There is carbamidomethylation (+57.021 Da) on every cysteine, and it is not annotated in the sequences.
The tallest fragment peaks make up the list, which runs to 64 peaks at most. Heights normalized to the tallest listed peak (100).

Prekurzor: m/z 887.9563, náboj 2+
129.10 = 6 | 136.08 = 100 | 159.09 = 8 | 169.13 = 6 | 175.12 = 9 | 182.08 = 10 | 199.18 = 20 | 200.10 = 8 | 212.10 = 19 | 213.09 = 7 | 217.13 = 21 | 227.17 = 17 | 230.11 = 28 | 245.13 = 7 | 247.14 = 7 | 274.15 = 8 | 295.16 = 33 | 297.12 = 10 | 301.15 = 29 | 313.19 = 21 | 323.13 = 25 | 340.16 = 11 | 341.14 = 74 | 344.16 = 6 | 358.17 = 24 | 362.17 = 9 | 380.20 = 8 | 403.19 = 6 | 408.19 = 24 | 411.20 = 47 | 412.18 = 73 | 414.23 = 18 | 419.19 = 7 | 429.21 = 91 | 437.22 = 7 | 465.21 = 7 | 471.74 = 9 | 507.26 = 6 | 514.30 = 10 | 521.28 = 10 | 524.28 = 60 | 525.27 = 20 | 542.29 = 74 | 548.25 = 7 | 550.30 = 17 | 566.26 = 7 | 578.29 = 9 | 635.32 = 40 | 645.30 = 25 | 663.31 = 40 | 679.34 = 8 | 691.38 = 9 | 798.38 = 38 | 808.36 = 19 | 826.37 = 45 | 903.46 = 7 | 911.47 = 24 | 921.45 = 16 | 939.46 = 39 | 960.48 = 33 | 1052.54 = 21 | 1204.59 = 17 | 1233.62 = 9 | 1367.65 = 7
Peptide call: QTQAIPYTGPFYLLY (0.99)
Modifications: none
Chemical formula: C87H123N17O23
Calculated monoisotopic mass: 1773.8978 Da
Mass error: +0.2 ppm
Explained intensity: 67%
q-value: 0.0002
Taxon: Mus musculus
Precursor neutral mass: 1773.898 Da
Order taken from the database: Q1-T2, P6-T8, P10-F11, Y12-L13
Fragment ions: 136.08 = immonium Y, 182.08 = y1, 199.18 = internal LL-CO, 200.10 = internal QA, 212.10 = b2-H2O, 213.09 = b2-NH3, 217.13 = internal PF-CO, 227.17 = internal LL, 230.11 = b2, 245.13 = internal PF, 295.16 = y2, 301.15 = internal TQA, 313.19 = internal QAI, 340.16 = b3-H2O, 341.14 = b3-NH3, 344.16 = internal PYT-H2O, 358.17 = b3, 362.17 = internal PYT, 403.19 = internal TGPF, 408.19 = internal PFY, 411.20 = b4-H2O, 412.18 = b4-NH3, 414.23 = internal TQAI, 419.19 = internal PYTG, 429.21 = b4, 465.21 = internal GPFY, 514.30 = a5, 521.28 = internal PFYL, 524.28 = b5-H2O, 525.27 = b5-NH3, 542.29 = b5, 903.46 = b8, 960.48 = b9, 1204.59 = b11, 1233.62 = y10

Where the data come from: Source species: Mus musculus. Sample conditions: strain: Pkd1 flox/flox; Pax8rtTA; TetOCre; material: primary kidney cell culture; extract: anti-Anks3 immunoprecipitate, 75 kDa gel band. Protein cleavage by trypsin. The instrument used was Q Exactive Plus.